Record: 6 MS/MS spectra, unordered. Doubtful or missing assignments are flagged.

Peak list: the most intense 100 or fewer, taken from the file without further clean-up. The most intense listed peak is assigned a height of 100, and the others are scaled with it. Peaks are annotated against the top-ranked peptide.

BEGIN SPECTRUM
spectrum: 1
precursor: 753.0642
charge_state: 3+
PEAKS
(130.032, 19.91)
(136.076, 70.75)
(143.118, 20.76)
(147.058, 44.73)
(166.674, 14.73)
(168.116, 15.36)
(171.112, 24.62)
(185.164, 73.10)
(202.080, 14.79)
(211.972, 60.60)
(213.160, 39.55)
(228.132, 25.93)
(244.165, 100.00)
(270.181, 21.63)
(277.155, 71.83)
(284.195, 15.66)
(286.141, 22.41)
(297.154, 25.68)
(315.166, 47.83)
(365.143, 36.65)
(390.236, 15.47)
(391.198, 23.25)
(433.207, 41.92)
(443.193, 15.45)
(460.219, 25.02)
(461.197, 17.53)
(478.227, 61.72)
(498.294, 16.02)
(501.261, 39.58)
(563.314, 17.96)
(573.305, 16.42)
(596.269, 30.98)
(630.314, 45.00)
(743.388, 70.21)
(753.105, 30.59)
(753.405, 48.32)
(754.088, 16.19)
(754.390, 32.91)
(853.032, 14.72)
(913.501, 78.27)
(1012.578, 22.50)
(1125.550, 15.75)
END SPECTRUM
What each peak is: 244.165 y2; 501.261 y5; 630.314 y6; 743.388 y7; 913.501 y9; 1012.578 y10; 213.160 b2; 270.181 b3; 498.294 b5; 185.164 a2; 284.195 internal-IGI; 286.141 internal-GID
Matches:
1. VIGIDLGTTNSC[+71.0371]VAVLEGGE[+14.0157]PK (0.35)
2. none of these (0.65)

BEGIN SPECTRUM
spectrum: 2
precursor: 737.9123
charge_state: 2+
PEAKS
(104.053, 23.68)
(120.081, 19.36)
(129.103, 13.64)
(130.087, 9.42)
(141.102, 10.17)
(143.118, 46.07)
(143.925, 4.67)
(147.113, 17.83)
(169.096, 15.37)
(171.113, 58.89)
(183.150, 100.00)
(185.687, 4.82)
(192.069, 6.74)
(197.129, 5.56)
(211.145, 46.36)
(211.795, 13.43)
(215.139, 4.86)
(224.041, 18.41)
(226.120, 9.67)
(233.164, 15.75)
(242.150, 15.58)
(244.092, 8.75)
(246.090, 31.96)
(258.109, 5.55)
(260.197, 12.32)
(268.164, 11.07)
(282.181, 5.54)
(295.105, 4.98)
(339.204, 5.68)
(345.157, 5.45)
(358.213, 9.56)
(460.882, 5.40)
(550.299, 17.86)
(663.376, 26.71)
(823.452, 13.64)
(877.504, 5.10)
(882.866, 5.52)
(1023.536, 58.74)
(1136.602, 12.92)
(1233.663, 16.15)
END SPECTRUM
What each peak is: 147.113 y1; 260.197 y2; 823.452 y7; 1023.536 y9; 1136.602 y10; 1233.663 y11; 171.113 b2; 242.150 b3; 339.204 b4; 129.103 y1-18; 130.087 y1-17; 143.118 a2; 268.164 internal-PLG; 282.181 internal-LAP
Matches:
1. GLAPLGE[Methyl]EYASILK (0.85)
2. none of these (0.15)
Share of listed intensity explained: 41% | Protein match: Oligopeptidase PepF (pepF, O31605) | Location: 395-408 | Order not shown by the fragments: G1-L2, G6-E7, E8-I12

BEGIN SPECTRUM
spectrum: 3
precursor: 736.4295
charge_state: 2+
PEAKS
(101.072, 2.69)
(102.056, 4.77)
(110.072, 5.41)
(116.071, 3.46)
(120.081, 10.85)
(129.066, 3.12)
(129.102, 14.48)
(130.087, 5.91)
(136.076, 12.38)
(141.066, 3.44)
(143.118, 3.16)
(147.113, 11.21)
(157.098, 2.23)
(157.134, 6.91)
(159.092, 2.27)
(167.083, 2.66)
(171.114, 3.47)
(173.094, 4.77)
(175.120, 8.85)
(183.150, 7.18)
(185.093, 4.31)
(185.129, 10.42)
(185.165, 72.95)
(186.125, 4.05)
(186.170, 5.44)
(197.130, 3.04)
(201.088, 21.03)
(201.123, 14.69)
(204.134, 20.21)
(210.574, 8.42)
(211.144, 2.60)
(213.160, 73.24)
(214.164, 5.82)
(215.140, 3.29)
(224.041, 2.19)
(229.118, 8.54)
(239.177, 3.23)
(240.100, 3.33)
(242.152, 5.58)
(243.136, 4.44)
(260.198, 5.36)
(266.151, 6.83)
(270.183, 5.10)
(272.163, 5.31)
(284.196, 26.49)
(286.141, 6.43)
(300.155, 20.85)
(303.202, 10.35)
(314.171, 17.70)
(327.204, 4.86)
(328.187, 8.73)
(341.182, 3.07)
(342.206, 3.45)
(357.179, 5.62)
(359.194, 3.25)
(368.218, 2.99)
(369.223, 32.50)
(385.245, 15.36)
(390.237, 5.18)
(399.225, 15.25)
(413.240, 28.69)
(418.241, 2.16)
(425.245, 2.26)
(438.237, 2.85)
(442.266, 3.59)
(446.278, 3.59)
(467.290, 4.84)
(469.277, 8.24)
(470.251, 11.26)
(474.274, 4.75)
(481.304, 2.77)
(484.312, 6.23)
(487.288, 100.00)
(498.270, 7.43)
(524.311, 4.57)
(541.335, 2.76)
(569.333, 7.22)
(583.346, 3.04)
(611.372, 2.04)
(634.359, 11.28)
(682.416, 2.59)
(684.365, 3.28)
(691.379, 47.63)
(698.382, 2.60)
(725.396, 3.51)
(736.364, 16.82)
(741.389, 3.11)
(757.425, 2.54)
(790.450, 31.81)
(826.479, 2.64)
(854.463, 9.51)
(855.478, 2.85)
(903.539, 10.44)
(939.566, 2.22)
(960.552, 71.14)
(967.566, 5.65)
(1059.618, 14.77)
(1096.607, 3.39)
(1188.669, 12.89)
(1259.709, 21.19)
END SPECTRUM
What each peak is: none
Matches: none found

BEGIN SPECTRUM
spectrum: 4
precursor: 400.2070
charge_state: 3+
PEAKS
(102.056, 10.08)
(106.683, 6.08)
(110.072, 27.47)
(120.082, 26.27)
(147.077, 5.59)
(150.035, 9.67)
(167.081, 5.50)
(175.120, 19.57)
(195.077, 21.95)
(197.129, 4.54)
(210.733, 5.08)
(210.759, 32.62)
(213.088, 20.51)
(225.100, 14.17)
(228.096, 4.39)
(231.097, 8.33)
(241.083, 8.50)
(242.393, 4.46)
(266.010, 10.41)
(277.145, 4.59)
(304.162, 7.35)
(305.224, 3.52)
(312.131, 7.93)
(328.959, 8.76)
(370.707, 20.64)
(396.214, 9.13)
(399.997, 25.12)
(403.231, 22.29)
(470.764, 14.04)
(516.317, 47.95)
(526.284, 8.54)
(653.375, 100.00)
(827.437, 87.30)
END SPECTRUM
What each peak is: 175.120 y1; 304.162 y2; 403.231 y3; 516.317 y4; 653.375 y5; 370.707 y6^2; 827.437 y7; 470.764 y8^2; 526.284 y9-18^2; 241.083 b2-18; 102.056 a1; 231.097 a2; 225.100 internal-SH; 312.131 internal-SSH; 110.072 immonium H
Matches:
1. EELSSHLVER (0.99)
Share of listed intensity explained: 66% | Protein match: Chaperone protein DnaK (dnaK, P17820) | Location: 276-285 | Order not shown by the fragments: none

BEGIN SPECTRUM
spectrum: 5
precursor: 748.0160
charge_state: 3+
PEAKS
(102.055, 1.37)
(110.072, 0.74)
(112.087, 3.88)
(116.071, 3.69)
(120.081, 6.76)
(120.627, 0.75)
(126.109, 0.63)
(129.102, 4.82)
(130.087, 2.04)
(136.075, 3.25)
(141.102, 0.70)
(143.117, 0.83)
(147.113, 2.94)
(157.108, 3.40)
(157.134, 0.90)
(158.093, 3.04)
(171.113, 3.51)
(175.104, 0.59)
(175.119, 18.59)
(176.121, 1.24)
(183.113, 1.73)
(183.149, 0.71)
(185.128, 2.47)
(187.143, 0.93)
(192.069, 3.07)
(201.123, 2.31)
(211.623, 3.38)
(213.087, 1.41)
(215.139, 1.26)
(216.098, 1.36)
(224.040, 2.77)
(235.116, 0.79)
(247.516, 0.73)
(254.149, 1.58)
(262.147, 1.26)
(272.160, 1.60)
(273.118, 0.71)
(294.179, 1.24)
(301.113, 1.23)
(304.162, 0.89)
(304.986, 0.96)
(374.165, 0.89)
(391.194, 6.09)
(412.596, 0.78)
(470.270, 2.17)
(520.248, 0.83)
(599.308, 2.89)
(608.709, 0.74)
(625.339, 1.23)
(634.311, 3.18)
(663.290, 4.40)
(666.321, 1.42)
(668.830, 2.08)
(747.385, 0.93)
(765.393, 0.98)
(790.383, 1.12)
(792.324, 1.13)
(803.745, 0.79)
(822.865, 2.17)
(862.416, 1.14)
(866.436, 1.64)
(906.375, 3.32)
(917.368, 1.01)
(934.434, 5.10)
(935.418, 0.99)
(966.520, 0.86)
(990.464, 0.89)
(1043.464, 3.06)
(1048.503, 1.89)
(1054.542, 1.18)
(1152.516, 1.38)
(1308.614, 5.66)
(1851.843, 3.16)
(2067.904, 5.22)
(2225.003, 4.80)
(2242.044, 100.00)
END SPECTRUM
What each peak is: 175.119 y1; 304.162 y2; 391.194 y3; 663.290 y5; 792.324 y6; 906.375 y7; 1152.516 y9; 1308.614 y10; 1043.464 y17^2; 470.270 b4; 599.308 b5; 934.434 b8; 668.830 b11^2; 790.383 b13^2; 1851.843 b15; 2067.904 b17; 157.108 y1-18; 158.093 y1-17; 374.165 y3-17; 102.055 immonium E; 112.087 immonium R-17; 120.081 immonium F; 136.075 immonium Y; 176.121 y1 13C
Matches:
1. RLAEEYGDRFVNEE[Methyl]ESER (0.45)
2. RLAEEYGDRFVNEEE[Methyl]SER (0.45)
Protein match: Arginine--tRNA ligase (argS, P46906) | Location: 213-230

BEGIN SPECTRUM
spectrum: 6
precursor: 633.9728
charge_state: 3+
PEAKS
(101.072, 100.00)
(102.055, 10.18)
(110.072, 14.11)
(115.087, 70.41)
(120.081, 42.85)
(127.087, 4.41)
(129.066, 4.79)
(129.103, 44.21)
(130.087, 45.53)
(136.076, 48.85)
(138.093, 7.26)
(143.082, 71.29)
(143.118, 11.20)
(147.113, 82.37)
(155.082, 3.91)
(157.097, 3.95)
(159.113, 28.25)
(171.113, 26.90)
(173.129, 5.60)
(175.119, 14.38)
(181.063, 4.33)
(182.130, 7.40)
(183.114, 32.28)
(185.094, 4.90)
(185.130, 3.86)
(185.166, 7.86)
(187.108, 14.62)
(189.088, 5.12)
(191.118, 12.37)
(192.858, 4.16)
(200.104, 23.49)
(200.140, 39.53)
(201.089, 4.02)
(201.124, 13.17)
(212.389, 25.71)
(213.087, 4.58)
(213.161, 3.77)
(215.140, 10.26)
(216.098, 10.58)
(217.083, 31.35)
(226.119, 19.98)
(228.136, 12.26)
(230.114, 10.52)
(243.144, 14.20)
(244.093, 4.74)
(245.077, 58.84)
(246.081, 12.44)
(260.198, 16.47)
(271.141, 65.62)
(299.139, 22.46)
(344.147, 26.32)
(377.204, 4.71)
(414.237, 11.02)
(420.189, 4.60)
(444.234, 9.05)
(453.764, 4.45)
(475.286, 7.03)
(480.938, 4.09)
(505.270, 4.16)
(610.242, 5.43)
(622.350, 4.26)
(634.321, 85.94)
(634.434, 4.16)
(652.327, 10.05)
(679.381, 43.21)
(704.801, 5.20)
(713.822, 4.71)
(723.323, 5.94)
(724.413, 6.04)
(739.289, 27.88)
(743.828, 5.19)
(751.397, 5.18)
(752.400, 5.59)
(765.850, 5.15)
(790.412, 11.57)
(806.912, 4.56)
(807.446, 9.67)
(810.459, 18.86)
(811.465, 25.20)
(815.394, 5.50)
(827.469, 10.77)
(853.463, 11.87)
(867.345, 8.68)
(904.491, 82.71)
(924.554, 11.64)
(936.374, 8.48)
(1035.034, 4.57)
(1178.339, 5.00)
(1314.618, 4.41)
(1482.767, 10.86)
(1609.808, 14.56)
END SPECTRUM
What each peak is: 147.113 y1; 260.198 y2; 475.286 y4; 622.350 y5; 679.381 y6; 807.446 y7; 904.491 y8; 1314.618 y12; 765.850 y14^2; 815.394 y15^2; 143.082 b2; 271.141 b3; 129.103 y1-18; 130.087 y1-17; 790.412 y7-17; 444.234 y8-17^2; 713.822 y13-17^2; 115.087 a2; 243.144 a3; 420.189 internal-GFNT; 101.072 immonium Q; 102.055 immonium E; 120.081 immonium F
Matches:
1. AAQVSEEASTPQGFNTLK with a sodium ion in place of a proton (+21.982 Da) (unlocalised) (0.90)
Protein match: General stress protein 13 (yugI, P80870) | Location: 95-112

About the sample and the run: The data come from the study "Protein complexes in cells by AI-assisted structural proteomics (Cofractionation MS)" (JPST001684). Organism: Bacillus subtilis subsp. subtilis str. 168. Enzymatic digestion was performed using trypsin. These spectra were measured on Q Exactive.